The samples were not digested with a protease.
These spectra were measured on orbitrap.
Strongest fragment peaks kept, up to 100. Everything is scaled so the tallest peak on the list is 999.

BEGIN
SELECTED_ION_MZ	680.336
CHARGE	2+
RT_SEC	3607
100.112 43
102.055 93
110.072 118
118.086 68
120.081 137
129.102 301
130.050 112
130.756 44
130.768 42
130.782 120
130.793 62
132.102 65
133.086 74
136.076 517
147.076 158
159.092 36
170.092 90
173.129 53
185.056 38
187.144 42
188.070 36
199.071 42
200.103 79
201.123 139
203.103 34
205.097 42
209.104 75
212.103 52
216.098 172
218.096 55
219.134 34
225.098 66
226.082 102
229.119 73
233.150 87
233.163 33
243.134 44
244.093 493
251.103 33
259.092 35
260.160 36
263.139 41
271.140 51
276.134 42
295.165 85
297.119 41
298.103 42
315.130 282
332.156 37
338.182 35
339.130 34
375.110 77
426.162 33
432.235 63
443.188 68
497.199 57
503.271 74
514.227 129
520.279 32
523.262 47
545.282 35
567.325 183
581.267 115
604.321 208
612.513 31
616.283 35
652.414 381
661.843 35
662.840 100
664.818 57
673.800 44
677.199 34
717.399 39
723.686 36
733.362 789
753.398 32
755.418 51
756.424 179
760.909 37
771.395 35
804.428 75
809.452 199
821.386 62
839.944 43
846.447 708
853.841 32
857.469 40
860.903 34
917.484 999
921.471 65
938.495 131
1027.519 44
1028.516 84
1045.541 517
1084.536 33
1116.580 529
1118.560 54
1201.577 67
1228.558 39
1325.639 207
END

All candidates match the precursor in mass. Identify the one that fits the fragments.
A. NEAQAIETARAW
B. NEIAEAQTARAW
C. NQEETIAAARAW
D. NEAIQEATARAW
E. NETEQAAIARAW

A. Counting the matched b and y ions gives 15 for A, 8 for B, 5 for C, 11 for D and 7 for E.

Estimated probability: 99%
Explained peaks: 917.48 = y8; 733.36 = y6; 846.45 = y7; 1116.58 = y10; 1045.54 = y9; 244.09 = b2; 315.13 = b3; 604.32 = y5; 216.10 = a2; 514.23 = b5; 226.08 = b2-H2O; 102.06 = imm E; 1028.52 = y9-NH3; 200.10 = int(AQ); 503.27 = y4; 443.19 = b4; 432.24 = y3; 497.20 = b5-NH3; 271.14 = int(AQA); 243.13 = int(IE); 298.10 = b3-NH3; 276.13 = y2; 205.10 = y1; 297.12 = b3-H2O; 159.09 = imm W; 1084.54 = b10; 426.16 = b4-NH3